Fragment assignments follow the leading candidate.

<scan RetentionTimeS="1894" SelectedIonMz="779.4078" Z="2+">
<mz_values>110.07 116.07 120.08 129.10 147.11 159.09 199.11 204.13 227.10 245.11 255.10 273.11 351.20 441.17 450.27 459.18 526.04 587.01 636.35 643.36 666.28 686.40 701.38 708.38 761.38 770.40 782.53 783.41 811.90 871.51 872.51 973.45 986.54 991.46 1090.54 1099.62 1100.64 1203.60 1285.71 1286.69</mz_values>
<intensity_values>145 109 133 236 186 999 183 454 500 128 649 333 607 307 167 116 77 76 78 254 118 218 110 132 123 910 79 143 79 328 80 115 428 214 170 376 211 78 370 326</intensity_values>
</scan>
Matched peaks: 147.11 [y1 +K] | 204.13 [y2 +G] | 351.20 [y3 +F] | 450.27 [y4 +V] | 686.40 [y6 +HV] | 871.51 [y8 +GK] | 986.54 [y9 +D] | 1099.62 [y10 +L] | 1285.71 [y11 +W] | 643.36 [y11++] | 273.11 [b2 +[+42.0106]-TE] | 459.18 [b3 +W] | 129.10 [y1-H2O] | 255.10 [b2-H2O] | 441.17 [b3-H2O] | 991.46 [b8-H2O] | 1090.54 [b9-H2O] | 116.07 [a1] | 245.11 [a2] | 770.40 [precursor-H2O++] | 110.07 [Imm-H] | 120.08 [Imm-F] | 159.09 [Imm-W]
Best candidate: [+42.0106]-TEWLDGKHVVFGK (prob. 0.99)
Chemical formula: C73H108N18O20
Calculated monoisotopic mass: 1556.7987 Da
Bonds covered: 9 of 12
Organism: Homo sapiens
Residues whose order the peaks leave open: T1-E2, G6-K7, H8-V9

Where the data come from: Biological source: Homo sapiens. enzyme=trypsin. For these spectra the fragmentation method was HCD.